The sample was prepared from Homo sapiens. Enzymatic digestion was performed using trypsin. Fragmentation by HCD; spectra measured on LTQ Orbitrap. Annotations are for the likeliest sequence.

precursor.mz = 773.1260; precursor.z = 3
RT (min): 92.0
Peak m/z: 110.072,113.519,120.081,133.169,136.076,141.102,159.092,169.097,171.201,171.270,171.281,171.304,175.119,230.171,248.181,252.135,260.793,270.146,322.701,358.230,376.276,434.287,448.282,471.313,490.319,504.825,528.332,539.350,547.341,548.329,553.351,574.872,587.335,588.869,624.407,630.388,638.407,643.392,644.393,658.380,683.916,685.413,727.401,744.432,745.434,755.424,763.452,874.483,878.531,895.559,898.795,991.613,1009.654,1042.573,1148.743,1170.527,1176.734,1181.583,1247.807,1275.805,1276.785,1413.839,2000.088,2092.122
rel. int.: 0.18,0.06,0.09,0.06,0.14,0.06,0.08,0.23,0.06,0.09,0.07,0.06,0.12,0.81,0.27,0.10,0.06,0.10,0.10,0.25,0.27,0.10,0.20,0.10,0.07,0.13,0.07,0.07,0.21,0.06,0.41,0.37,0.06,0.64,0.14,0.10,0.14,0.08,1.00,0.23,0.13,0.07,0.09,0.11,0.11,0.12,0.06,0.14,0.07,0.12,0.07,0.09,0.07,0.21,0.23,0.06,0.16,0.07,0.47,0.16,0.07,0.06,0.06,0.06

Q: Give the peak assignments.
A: 644.393 y4; 230.171 tag ion; 588.869 b9 2+; 1247.807 a10; 553.351 b8 2+; 376.276 y1; 169.097 PA internal; 1148.743 a9; 1042.573 y8; 547.341 y3; 448.282 b6 2+; 1176.734 b9; 1275.805 b10; 874.483 y6; 638.407 b10 2+; 504.825 b7 2+; 755.424 y5-H2O; 895.559 b6; 270.146 PAT internal; 252.135 PAT-H2O internal; 322.701 y4 2+; 991.613 b7-NH3; 539.350 b3-NH3; 878.531 b6-NH3; 490.319 y2; 141.102 PA-CO internal

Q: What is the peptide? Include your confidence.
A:
1. (tmt)-GLRPLELPAVPATEPGNK(tmt) (0.99)

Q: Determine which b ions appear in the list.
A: b6, b7, b8, b9 and b10.

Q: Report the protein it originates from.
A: Spindlin interactor and repressor of chromatin-binding protein (SPINDOC, Q9BUA3), residues 195 to 212.

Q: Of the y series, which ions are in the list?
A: y1, y2, y3, y4, y6 and y8.